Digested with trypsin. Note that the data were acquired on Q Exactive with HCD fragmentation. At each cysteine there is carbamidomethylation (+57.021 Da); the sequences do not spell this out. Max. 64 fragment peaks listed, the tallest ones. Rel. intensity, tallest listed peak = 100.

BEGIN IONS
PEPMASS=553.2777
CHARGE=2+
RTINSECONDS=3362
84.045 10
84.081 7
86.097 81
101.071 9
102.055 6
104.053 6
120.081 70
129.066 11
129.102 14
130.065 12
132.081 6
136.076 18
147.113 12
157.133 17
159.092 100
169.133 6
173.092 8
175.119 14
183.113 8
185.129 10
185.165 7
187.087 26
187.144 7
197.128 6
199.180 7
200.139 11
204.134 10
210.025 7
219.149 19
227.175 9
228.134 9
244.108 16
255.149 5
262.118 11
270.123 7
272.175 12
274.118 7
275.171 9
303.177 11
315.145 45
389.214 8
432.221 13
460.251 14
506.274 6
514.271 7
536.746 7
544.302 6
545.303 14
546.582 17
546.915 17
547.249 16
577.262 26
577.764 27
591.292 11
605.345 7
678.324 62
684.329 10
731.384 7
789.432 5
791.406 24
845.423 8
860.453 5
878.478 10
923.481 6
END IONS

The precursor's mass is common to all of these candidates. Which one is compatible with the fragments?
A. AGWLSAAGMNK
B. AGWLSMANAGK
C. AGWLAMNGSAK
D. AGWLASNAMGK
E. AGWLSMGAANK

B
The number of matched b and y ions is 6 for A, 10 for B, 5 for C, 6 for D and 7 for E.

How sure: near certain
Fragment ions: 159.09 imm W, 86.10 imm L/I, 678.32 y7, 315.15 b3, 791.41 y8, 244.11 GW internal, 129.10 y1-H2O, 460.25 y5, 147.11 y1, 591.29 y6, 129.07 b2, 204.13 y2, 275.17 y3, 101.07 a2, 389.21 y4, 84.08 imm K-NH3, 104.05 imm M